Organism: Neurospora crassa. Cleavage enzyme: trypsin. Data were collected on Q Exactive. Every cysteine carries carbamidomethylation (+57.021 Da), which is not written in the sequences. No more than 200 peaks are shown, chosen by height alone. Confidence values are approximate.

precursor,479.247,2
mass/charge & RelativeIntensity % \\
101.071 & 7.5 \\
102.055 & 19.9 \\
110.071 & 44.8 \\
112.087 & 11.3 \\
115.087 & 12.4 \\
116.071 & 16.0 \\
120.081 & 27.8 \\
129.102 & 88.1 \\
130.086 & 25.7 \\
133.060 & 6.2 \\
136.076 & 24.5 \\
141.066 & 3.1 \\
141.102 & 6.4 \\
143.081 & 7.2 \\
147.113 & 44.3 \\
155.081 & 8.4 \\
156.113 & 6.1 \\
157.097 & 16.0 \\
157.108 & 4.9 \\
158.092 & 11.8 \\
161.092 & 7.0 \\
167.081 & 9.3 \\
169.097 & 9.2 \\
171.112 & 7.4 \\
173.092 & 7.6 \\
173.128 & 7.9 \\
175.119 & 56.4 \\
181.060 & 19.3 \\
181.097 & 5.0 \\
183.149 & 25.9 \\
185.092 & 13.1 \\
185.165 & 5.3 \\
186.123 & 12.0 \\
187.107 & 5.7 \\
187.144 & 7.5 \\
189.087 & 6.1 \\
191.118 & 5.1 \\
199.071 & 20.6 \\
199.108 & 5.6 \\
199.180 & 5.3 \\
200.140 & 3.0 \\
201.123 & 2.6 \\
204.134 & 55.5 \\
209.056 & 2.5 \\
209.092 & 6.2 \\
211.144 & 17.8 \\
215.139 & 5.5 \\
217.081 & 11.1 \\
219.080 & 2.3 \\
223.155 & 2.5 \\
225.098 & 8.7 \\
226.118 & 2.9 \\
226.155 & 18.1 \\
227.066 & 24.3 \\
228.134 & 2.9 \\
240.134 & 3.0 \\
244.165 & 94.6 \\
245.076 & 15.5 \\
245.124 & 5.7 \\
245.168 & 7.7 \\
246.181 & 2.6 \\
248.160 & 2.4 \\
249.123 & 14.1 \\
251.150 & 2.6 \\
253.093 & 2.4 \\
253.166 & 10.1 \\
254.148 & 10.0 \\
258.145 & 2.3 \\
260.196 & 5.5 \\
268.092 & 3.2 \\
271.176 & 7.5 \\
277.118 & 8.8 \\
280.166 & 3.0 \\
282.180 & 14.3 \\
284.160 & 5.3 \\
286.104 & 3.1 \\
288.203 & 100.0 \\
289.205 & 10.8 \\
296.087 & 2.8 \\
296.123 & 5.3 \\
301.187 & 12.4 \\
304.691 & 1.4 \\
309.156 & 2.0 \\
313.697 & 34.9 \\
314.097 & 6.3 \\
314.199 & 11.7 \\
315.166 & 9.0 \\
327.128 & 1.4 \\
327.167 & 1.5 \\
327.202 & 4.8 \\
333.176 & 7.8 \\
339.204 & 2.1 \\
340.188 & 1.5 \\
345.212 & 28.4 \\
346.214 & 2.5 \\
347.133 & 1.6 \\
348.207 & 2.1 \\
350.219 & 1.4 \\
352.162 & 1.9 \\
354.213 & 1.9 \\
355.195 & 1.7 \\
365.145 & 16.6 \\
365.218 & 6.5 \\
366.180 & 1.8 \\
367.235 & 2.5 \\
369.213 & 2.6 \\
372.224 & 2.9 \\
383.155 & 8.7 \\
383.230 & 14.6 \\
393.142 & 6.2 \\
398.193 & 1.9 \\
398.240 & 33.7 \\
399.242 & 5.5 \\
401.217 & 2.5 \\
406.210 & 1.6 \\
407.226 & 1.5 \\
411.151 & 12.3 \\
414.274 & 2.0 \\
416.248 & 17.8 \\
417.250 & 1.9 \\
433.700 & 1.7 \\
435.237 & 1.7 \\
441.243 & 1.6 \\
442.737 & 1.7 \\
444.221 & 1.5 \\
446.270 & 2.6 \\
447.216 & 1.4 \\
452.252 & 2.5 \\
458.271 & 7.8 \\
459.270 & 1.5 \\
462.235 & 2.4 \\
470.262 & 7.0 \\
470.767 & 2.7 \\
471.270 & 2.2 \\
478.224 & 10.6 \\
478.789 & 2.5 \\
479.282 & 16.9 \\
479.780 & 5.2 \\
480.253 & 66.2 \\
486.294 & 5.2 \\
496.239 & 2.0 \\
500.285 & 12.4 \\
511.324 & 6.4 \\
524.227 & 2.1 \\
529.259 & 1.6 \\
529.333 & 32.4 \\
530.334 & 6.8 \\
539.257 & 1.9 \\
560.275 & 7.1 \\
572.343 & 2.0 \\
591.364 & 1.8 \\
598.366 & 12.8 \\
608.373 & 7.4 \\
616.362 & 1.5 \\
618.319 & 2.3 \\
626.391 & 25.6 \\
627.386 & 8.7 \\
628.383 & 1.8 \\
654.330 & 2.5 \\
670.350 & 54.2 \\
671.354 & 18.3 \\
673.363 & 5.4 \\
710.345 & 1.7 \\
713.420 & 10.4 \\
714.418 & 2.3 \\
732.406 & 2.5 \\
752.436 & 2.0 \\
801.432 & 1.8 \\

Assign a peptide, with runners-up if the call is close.
EDSPLATPK
P(correct): 0.99

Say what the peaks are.
147.11 [y1] | 244.17 [y2] | 345.21 [y3] | 416.25 [y4] | 529.33 [y5] | 626.39 [y6] | 313.70 [y6 2+] | 713.42 [y7] | 245.08 [b2] | 129.10 [y1-H2O] | 130.09 [y1-NH3] | 226.16 [y2-H2O] | 327.20 [y3-H2O] | 398.24 [y4-H2O] | 511.32 [y5-H2O] | 608.37 [y6-H2O] | 304.69 [y6-H2O 2+] | 348.21 [y7-H2O 2+] | 406.21 [y8-NH3 2+] | 227.07 [b2-H2O] | 314.10 [b3-H2O] | 411.15 [b4-H2O] | 102.06 [a1] | 217.08 [a2] | 282.18 [internal PLA] | 369.21 [internal SPLA] | 383.23 [internal PLAT] | 245.17 [y2 isotope] | 314.20 [y6 2+ isotope] | 346.21 [y3 isotope] | 399.24 [y4-H2O isotope] | 417.25 [y4 isotope] | 530.33 [y5 isotope] | 714.42 [y7 isotope]

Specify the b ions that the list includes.
b2.

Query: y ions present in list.
y1, y2, y3, y4, y5, y6 and y7.